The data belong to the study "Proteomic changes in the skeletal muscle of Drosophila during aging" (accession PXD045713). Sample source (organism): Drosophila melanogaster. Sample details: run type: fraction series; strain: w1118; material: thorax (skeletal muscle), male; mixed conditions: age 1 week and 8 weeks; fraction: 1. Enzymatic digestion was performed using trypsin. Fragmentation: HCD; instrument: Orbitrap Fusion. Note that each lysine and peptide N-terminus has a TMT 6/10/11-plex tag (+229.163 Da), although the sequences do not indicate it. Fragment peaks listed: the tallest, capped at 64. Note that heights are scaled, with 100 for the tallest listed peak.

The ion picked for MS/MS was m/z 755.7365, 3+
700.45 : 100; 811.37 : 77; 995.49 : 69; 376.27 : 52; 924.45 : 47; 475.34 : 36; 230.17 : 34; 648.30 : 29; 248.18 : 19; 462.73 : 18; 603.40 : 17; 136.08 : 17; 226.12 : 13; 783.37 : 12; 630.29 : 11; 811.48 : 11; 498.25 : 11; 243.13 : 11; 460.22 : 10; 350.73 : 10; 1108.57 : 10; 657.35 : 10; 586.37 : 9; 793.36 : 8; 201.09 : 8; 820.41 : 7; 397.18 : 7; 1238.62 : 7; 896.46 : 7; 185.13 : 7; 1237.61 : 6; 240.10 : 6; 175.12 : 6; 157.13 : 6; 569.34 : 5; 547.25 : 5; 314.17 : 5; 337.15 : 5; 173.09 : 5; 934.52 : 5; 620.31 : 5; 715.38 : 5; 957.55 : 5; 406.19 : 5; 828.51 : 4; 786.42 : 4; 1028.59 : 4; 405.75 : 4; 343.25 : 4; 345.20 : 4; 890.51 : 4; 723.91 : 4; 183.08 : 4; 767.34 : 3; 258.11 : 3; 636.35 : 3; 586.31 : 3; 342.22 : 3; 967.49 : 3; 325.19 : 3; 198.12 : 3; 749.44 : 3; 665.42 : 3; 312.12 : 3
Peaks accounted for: 376.27: y1, 475.34: y2, 603.40: y3, 700.45: y4, 350.73: y4^2, 828.51: y5, 957.55: y6, 1028.59: y7, 345.20: b1, 460.22: b2, 547.25: b3, 648.30: b4, 811.37: b5, 924.45: b6, 995.49: b7, 1108.57: b8, 1237.61: b9, 586.37: y3-NH3, 342.22: y4-NH3^2, 811.48: y5-NH3, 630.29: b4-H2O, 793.36: b5-H2O, 620.31: a4, 783.37: a5, 896.46: a6, 967.49: a7, 157.13: int. LA-CO, 173.09: int. EA-CO, 183.08: int. EA-H2O, 185.13: int. LA, 198.12: int. QP-CO, 201.09: int. EA, 226.12: int. QP, 240.10: int. EQ-H2O, 243.13: int. LE, 258.11: int. EQ, 314.17: int. ALE, 325.19: int. PQV, 136.08: Y immonium, 230.17: whole tag, 1238.62: b9+i
Ranking:
#1 DDSTYLALEAEQPQVK, probability 99%
Elemental formula: C94[13C]8H163N21[15N]2O34; Calculated mass: 2264.1942 Da; Backbone bonds with an ion: 15 of 15; Source protein: Muscle-specific protein 300 kDa, isoform G (Msp300, M9MRJ4); Protein's organism: Drosophila melanogaster; Observed mass: 2264.188 Da